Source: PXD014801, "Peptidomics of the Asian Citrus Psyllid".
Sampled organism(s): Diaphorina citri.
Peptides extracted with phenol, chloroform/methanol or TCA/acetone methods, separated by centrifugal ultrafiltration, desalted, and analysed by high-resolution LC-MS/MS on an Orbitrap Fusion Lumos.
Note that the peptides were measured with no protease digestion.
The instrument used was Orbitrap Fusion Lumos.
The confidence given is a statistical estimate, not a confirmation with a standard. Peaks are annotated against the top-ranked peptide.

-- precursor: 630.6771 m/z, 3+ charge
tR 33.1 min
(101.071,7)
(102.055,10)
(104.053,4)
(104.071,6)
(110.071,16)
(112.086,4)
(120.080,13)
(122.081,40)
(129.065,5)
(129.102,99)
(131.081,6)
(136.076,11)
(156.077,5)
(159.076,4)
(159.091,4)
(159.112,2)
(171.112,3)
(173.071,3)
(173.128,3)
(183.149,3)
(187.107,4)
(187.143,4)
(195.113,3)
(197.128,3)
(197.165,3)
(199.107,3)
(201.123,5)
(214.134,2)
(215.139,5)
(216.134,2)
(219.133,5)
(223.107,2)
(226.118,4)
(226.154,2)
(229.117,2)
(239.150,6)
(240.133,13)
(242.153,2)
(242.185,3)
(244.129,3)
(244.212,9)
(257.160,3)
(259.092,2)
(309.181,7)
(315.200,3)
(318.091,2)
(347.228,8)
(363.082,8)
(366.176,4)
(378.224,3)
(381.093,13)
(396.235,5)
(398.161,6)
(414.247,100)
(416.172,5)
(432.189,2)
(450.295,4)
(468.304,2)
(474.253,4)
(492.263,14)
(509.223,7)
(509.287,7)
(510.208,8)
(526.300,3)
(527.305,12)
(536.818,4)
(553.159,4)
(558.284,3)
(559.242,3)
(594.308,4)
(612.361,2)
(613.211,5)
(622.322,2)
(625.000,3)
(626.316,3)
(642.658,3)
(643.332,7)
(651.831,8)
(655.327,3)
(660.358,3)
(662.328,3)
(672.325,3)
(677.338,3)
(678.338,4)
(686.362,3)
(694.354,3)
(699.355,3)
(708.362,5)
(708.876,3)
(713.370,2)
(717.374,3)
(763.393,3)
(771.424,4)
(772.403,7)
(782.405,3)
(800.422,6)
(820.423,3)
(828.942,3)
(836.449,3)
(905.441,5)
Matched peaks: y2 +LS 219.13, y3 +K 347.23, y8 905.44, b2 +KS 216.13, b3 +V 315.20, b6 +VND 643.33, b7 +K 771.42, b11 2+ 594.31, b12 2+ +D 651.83, b13 2+ +L 708.36, b14 2+ +Q 772.40, b15 2+ +K 836.45, y2-H2O 201.12, y6-NH3 686.36, y7-H2O 800.42, y15-H2O 2+ 828.94, b2-NH3 199.11, b6-NH3 626.32, b13-H2O 2+ 699.36, b14-H2O 2+ 763.39, precursor-NH3 3+ 625.00, immonium Q 101.07
Candidate: KSVVNDKTLSDDLQKLS, high, 90%
Modified residues: none
Elemental formula: C80H140N22O30
Explained intensity: 14%
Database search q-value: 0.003
Neutral mass: 1889.009 Da